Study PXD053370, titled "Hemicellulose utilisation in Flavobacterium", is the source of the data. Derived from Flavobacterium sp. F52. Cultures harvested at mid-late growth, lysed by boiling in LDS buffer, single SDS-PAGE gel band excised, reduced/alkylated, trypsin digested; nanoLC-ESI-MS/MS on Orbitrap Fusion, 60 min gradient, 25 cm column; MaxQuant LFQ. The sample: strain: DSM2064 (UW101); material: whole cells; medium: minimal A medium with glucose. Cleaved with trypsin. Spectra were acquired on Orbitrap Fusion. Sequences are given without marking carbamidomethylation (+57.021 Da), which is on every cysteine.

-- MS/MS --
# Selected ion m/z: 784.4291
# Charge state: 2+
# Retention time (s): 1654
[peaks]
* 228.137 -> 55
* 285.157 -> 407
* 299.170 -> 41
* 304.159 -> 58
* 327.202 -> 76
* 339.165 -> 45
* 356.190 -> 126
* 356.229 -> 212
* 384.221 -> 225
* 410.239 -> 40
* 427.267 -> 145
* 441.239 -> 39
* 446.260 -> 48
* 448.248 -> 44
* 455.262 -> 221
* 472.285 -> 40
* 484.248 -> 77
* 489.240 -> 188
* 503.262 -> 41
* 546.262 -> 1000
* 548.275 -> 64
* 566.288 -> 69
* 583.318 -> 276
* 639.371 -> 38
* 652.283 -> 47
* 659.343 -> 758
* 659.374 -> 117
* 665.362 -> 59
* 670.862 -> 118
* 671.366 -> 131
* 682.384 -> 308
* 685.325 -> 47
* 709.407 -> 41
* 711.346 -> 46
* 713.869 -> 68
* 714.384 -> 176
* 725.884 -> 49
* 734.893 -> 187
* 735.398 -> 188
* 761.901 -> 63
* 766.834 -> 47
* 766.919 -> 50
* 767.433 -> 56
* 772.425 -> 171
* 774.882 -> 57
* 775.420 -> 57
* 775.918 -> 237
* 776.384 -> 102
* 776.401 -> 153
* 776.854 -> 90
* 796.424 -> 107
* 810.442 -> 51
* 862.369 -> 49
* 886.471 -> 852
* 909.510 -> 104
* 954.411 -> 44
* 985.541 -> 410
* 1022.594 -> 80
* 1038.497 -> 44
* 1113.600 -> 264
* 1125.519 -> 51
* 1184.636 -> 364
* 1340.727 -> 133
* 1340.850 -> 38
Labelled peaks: y2 at 304.159; y4 at 489.240; y5 at 546.262; y6 at 659.343; y7 at 772.425; y8 at 886.471; y9 at 985.541; y10 at 1113.600; y11 at 1184.636; y13 at 1340.727; y13²⁺ at 670.862; y14²⁺ at 734.893; b2 at 228.137; b3 at 285.157; b4 at 384.221; b5 at 455.262; b6 at 583.318; b7 at 682.384; b8 at 796.424; b9 at 909.510; b10 at 1022.594; y14-H2O²⁺ at 725.884; b6-NH3 at 566.288; b7-NH3 at 665.362; a4 at 356.229; a5 at 427.267; precursor-H2O²⁺ at 775.420; precursor-NH3²⁺ at 775.918; int(VAQ) at 299.170; int(VNI) at 327.202; int(QGVA) at 356.190; y13²⁺ iso1 at 671.366; y14²⁺ iso1 at 735.398
Likeliest peptide: VQGVAQVNIIGGQER (99%)
Mods: none; Chemical formula: C66H114N22O22; Explained intensity: 80%; Bond coverage: 12 of 14; Observed mass: 1566.844 Da